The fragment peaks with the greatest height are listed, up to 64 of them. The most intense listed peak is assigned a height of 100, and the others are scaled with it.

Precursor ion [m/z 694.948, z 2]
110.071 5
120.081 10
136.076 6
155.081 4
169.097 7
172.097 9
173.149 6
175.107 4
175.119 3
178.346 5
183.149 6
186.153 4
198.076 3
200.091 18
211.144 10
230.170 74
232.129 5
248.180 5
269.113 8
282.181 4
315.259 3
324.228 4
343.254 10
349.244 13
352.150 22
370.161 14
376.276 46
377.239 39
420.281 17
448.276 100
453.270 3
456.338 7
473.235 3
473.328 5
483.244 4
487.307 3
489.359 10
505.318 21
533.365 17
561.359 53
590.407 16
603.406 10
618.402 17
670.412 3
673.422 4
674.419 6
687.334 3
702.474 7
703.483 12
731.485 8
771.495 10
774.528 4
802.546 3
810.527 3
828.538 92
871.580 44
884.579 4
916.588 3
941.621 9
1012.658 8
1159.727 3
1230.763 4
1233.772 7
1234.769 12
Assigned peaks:
y1 376.276
y2 505.318
y3 618.402
y4 731.485
b1 343.254
b2 456.338
b5 771.495
b6 884.579
y2-H2O 487.307
a1 315.259
whole tag 230.170
Assignment: (tmt)-LLMALLEK(tmt), very likely, 90%
Modifications: a TMT 6/10/11-plex tag on the N-terminus and a TMT 6/10/11-plex tag on K8; Molecular formula: C59[13C]8H119N11[15N]2O15S; Calculated monoisotopic mass: 1387.8878 Da; Bond coverage: 6 of 7; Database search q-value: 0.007; Observed mass: 1387.881 Da; Order not fixed by the main ion series: M3-A4

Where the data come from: Species listed for the study: Homo sapiens and Mus musculus. Sample details: material: patient-derived xenograft tumor; clinical group: ER-positive breast cancer; fraction: 05. Protease: trypsin. Mass spectrometer LTQ Orbitrap, fragmentation HCD.